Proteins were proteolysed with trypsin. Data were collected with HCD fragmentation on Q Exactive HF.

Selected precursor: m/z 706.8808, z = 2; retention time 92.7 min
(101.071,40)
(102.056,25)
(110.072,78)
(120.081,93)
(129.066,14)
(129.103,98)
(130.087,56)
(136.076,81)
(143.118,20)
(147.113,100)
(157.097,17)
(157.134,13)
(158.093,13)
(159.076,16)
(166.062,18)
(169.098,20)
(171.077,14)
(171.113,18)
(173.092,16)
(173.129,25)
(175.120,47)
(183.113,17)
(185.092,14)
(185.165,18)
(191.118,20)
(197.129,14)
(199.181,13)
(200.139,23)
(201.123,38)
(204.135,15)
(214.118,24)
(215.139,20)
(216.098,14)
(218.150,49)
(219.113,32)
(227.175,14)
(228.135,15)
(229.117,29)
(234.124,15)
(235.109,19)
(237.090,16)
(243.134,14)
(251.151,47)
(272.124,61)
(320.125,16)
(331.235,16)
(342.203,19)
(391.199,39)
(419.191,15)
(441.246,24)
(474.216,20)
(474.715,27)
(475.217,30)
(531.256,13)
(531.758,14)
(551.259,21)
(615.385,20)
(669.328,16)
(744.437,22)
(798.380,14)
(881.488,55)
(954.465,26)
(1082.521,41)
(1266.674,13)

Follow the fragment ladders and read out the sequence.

The precursor's neutral mass is 1411.747 Da, given m/z 706.8808 and charge 2+.

Starting from water plus a proton (19.018), the y series reads from the C-terminus:
y1 147.113: +128.095 = K
y2 218.150: +71.037 = A
y3 331.235: +113.085 = L/I
y? 615.385: +284.150 = a gap (could be Q + R, in either order)
y? 881.488: +266.103 = a gap (could be E + H, in either order)
What is left from the last y ion to MH+: 531.27 = a gap, not read here

For the b series, read from the N-terminus and start from a proton (1.007):
b? 157.097: +156.090 = a gap (could be R, or G + V, in either order)
b? 272.124: +115.027 = D
b? 419.191: +147.067 = F
b? 669.328: +250.137 = a gap (could be H + L/I, in either order)
b? 798.380: +129.052 = E
b? 954.465: +156.085 = a gap (could be R, or G + V, in either order)
b? 1082.521: +128.056 = Q
Delta (MH+ - H2O - last b): 312.22 = a gap, not read here

The complement of y 881.488 lies 113.08 from b 419.191: L/I
The complement of y 881.488 lies 137.05 from b 669.328: H

That gives <156.090>DFLHE<156.085>QLAK; these steps do not settle the rest. I and L are not distinguished.

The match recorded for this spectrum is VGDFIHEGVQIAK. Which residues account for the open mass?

156.090 = VG (calculated 156.090)
156.085 = GV (calculated 156.090)
Peptide mass: 1411.746 Da (calculated).

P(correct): 0.99
What each peak is: 101.071: immonium Q, 102.056: immonium E, 110.072: immonium H, 120.081: immonium F, 129.103: a(2), 130.087: y(1)-NH3, 147.113: y(1), 157.097: b(2), 200.139: y(2)-H2O, 201.123: y(2)-NH3, 218.150: y(2), 228.135: internal VQ, 251.151: internal IH, 272.124: b(3), 320.125: internal GDF, 331.235: y(3), 391.199: a(4), 419.191: b(4), 441.246: y(8)++, 615.385: y(6), 669.328: b(6), 798.380: b(7), 881.488: y(8), 954.465: b(9), 1082.521: b(10)